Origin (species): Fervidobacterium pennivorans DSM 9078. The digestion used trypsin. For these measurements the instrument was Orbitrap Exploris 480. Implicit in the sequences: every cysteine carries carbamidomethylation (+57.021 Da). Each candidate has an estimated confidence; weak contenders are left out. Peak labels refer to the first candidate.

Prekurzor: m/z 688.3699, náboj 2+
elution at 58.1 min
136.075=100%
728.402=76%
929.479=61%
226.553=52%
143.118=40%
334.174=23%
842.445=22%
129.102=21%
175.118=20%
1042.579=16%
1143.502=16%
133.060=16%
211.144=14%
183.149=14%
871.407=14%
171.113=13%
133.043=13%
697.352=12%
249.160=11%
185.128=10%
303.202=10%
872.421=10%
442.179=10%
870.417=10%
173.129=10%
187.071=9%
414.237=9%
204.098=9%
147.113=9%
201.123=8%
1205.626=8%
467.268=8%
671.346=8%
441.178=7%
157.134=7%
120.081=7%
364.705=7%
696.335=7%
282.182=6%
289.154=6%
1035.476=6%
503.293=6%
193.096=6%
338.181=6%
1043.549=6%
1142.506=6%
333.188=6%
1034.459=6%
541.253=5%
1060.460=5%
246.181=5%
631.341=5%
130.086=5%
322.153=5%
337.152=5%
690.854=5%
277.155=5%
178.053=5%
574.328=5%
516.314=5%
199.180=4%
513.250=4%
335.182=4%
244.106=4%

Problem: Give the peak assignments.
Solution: Imm-Y 136.075; y8 728.402; y10 929.479; a2 143.118; b3 334.174; y9 842.445; y1 175.118; b2 171.113; int(LY-CO) 249.160; int(LS-CO) 173.129; int(LS) 201.123; y12 1205.626; y8++ 364.705; y5 503.293; b11 1043.549; y3 333.188; int(LY) 277.155; y6 574.328

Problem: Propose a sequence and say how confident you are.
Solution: GLYLSNPGAGIGTR, almost certain, 99%